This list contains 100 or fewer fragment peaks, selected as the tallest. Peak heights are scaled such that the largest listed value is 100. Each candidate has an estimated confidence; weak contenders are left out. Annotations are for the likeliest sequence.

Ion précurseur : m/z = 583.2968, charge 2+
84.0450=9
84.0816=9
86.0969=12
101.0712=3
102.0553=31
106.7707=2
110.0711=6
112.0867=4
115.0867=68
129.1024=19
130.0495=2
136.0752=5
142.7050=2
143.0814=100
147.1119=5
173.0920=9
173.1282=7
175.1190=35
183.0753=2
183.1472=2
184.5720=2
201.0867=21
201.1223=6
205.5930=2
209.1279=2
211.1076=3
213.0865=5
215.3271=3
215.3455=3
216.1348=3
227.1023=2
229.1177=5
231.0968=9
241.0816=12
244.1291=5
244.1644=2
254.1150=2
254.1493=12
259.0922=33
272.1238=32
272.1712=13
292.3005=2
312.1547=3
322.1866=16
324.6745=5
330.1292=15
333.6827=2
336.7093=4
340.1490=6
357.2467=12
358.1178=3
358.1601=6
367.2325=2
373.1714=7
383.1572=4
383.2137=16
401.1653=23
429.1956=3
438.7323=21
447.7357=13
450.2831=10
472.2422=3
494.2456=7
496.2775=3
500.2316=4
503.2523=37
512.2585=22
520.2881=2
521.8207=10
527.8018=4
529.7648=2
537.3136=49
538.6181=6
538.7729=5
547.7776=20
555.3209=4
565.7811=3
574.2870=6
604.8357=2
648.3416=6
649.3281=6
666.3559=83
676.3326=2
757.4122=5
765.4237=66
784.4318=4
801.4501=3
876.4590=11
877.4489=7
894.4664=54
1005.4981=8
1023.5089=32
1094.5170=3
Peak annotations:
84.0450 → imm. E-H2O
84.0816 → imm. K-NH3
102.0553 → imm. E
112.0867 → imm. R-NH3
115.0867 → a2
143.0814 → b2
173.0920 → int. AE-CO
175.1190 → y1
183.0753 → int. AE-H2O
201.0867 → int. AE
201.1223 → int. EV-CO
211.1076 → int. EV-H2O
216.1348 → int. SK
229.1177 → int. EV
231.0968 → int. EE-CO
241.0816 → int. EE-H2O
244.1291 → a3
254.1150 → b3-H2O
259.0922 → int. EE
272.1238 → b3
322.1866 → y2
324.6745 → y5-H2O^2
330.1292 → int. AEE
333.6827 → y5^2
340.1490 → int. EEV-H2O
358.1601 → int. EEV
373.1714 → a4
383.1572 → b4-H2O
383.2137 → y6^2
401.1653 → b4
429.1956 → int. AEEV
438.7323 → y7-H2O^2
447.7357 → y7^2
450.2831 → y3
472.2422 → a5
500.2316 → b5
503.2523 → y8-H2O^2
512.2585 → y8^2
520.2881 → y4-NH3
537.3136 → y4
538.7729 → y9-H2O^2
547.7776 → y9^2
574.2870 → p-H2O^2
648.3416 → y5-H2O
649.3281 → y5-NH3
666.3559 → y5
765.4237 → y6
876.4590 → y7-H2O
894.4664 → y7
1005.4981 → y8-H2O
1023.5089 → y8
Possible sequences: {"AAEEVESKFR": 0.99}
Mods: none; Calculated mass: 1164.5775 Da; Intensity explained: 82%; Bond coverage: 9 of 9; Order not fixed by the main ion series: none

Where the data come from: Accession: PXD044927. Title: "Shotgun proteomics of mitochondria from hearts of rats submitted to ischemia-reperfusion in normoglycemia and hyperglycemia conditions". Source species: Rattus norvegicus. Experimental condition: material: cardiac mitochondria; treatment: ex vivo ischemia-reperfusion; medium: hyperglycemic Krebs-Henseleit buffer. The digesting enzyme was trypsin. Instrument of acquisition: Q Exactive HF.